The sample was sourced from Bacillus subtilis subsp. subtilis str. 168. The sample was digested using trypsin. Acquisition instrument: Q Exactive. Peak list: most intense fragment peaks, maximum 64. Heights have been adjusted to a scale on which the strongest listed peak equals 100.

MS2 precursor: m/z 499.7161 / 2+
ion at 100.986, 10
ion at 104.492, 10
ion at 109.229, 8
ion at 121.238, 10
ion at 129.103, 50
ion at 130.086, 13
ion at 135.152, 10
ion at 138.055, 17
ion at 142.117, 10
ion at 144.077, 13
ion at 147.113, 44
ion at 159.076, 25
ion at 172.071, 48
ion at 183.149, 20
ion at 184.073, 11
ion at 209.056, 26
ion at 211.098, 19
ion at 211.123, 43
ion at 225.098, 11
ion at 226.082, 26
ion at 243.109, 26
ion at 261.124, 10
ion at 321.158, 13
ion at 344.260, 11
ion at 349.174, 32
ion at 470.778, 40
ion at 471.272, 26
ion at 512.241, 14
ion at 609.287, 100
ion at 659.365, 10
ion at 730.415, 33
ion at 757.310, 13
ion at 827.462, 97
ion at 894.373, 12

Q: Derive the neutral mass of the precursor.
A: (m/z − 1.00728) × 2 = 997.418 Da.

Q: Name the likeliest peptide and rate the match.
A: NGAM[Oxidation]PYSDK
Probability correct: 99%

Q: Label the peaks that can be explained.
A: [(609.29, "y5+"), (129.10, "y1-H2O+"), (172.07, "b2+"), (147.11, "y1+"), (349.17, "y3+"), (243.11, "b3+"), (226.08, "b3-NH3+"), (512.24, "y4+"), (130.09, "y1-NH3+"), (144.08, "a2+"), (225.10, "b3-H2O+")]

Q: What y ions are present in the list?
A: y1, y3, y4 and y5.